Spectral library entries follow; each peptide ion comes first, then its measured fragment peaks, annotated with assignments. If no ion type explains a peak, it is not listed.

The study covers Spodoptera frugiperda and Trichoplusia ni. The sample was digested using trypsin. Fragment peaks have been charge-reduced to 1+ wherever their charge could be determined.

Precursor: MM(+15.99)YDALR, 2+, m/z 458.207
136.076 | 17 imm(Y)
158.093 | 17 y1-NH3
175.119 | 120 y1
215.084 | 95 b2-CH4SO
271.176 | 12 y2-NH3
279.082 | 74 b2
288.202 | 29 y2
342.214 | 10 y3-NH3
350.134 | 47 int YDA
359.240 | 303 y3
474.268 | 223 y4
619.324 | 12 y5-H2O
620.304 | 39 y5-NH3
637.331 | 1000 y5
720.369 | 467 y6-CH4SO
784.364 | 245 y6
How sure: almost certain

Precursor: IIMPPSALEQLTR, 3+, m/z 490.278
175.120 | 193 y1
185.092 | 36 int PS
195.113 | 27 int PP
199.181 | 486 a2
201.106 | 84 int MP-CO
215.139 | 53 int LT
227.176 | 375 b2
229.099 | 35 int MP
243.135 | 41 int LE
264.135 | 151 int PPS-H2O
276.167 | 271 y2
282.146 | 124 int PPS
353.184 | 189 int PPSA
358.216 | 31 b3
380.221 | 32 y6^2+
389.252 | 280 y3
455.271 | 40 b4
466.269 | 170 int PPSAL
498.255 | 26 int PSALE
499.298 | 47 y4-H2O
500.285 | 135 y4-NH3
517.310 | 779 y4
547.306 | 106 y10-H2O^2+
621.342 | 27 b6-H2O
628.341 | 177 y5-H2O
629.331 | 52 y5-NH3
646.352 | 1000 y5
710.391 | 428 b7
759.441 | 274 y6
830.478 | 165 y7
899.507 | 29 y8-H2O
917.513 | 212 y8
996.540 | 36 y9-H2O
1014.556 | 765 y9
1111.609 | 931 y10
How sure: almost certain

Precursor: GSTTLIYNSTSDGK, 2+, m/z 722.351
129.102 | 35 y1-H2O
130.085 | 27 y1-NH3
204.134 | 61 y2
228.097 | 62 b3-H2O
329.147 | 267 b4-H2O
406.198 | 148 y4
432.248 | 52 a5
442.229 | 147 b5-H2O
460.242 | 50 b5
507.242 | 86 y5
594.275 | 161 y6
708.319 | 275 y7
853.380 | 55 y8-H2O
854.362 | 72 y8-NH3
871.383 | 1000 y8
966.447 | 60 y9-H2O
984.464 | 998 y9
1097.550 | 197 y10
How sure: almost certain